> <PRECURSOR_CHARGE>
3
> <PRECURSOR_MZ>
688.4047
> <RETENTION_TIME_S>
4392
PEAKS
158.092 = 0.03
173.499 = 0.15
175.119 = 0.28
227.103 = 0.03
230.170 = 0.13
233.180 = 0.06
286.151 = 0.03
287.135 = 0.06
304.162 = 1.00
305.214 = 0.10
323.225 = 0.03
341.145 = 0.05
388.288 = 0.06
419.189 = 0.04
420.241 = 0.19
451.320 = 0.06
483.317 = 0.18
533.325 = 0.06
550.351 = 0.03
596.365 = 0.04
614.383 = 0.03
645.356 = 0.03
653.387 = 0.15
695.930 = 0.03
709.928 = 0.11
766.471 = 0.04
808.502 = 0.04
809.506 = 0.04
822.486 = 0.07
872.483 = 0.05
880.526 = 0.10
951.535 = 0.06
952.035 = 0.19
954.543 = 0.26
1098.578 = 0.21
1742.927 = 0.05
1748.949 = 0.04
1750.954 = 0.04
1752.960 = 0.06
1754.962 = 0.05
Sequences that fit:
1. [TMTpro]-DLK[TMTpro]PENLLLDER - 85%
2. [TMTpro]-DIK[TMTpro]PENLLLDER - 15%
Leucine and isoleucine cannot be told apart here.
Error: +0.2 ppm | Order not fixed by the main ion series: P4-E5
Assigned peaks, assuming the first:
175.119,y1
304.162,y2
419.189,y3
645.356,y5
872.483,y7
1098.578,y9
822.486,y11(2+)
420.241,b1
533.325,b2
483.317,b3(2+)
596.365,b5(2+)
653.387,b6(2+)
709.928,b7(2+)
766.471,b8(2+)
880.526,b10(2+)
158.092,y1-NH3
286.151,y2-H2O
287.135,y2-NH3
227.103,int(PE)
341.145,int(PEN)
305.214,tag ion

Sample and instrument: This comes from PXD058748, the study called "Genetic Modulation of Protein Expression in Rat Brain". The material is from Rattus norvegicus. Conditions of this sample: material: whole brain. Protease used: trypsin. Tandem mass spectra were obtained on Orbitrap Fusion by means of HCD fragmentation.